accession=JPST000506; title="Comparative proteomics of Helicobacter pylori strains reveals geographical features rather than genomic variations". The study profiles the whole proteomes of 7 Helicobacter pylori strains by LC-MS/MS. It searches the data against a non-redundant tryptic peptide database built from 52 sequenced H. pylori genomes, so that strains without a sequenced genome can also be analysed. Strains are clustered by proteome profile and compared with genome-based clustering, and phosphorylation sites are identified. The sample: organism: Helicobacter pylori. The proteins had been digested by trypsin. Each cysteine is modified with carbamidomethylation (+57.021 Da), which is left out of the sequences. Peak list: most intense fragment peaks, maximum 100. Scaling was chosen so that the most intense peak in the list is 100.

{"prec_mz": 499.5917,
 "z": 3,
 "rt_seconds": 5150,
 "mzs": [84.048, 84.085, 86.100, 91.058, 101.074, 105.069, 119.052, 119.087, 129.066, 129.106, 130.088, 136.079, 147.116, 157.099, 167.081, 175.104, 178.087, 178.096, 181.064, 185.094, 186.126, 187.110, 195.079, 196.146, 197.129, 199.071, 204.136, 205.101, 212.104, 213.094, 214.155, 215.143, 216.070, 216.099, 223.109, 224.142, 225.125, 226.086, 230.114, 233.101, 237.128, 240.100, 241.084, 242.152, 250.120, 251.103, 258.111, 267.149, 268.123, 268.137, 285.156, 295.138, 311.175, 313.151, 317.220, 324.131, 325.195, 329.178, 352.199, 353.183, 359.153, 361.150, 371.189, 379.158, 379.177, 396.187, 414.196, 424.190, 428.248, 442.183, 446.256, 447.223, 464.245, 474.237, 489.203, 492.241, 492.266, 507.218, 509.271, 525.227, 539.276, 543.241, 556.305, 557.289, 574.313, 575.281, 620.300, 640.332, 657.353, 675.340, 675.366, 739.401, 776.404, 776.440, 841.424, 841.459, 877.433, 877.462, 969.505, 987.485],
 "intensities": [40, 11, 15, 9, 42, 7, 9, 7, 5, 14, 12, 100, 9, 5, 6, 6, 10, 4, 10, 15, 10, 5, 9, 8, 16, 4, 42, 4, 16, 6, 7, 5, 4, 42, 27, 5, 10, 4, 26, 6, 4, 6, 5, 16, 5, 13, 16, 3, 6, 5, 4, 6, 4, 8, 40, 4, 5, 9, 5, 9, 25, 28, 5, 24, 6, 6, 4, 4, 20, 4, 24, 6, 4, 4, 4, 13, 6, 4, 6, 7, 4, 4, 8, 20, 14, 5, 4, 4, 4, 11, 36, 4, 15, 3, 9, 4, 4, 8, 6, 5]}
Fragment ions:
y(2) +GK 204.136
y(3) +L 317.220
y(4) +E 446.256
y(5) +Q 574.313
y(6) +T 675.366
y(7) +T 776.404
y(8) +T 877.462
b(2) +YS 251.103
b(3) +Q 379.158
b(4) +L 492.241
b(5) +Q 620.300
y(1)-NH3 130.088
y(2)-NH3 187.110
y(4)-H2O 428.248
y(5)-H2O 556.305
y(5)-NH3 557.289
y(6)-H2O 657.353
y(6)-H2O 2+ 329.178
b(3)-H2O 361.150
b(4)-H2O 474.237
a(2) 223.109
a(4) 464.245
internal TQE 359.153
internal QEL 371.189
Leading candidate: YSQLQTTTQELGK
Conf.: 99%
Modifications: none; Formula: C64H105N17O24; Theoretical neutral mass: 1495.7518 Da; Precursor mass error: +1.0 ppm; Backbone bonds with an ion: 10 of 12; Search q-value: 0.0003; Protein match: SabA N-terminal extracellular adhesion domain-containing protein (B0X56_07915, A0ABD6QV62); Residues the ladder does not order: Y1-S2, G12-K13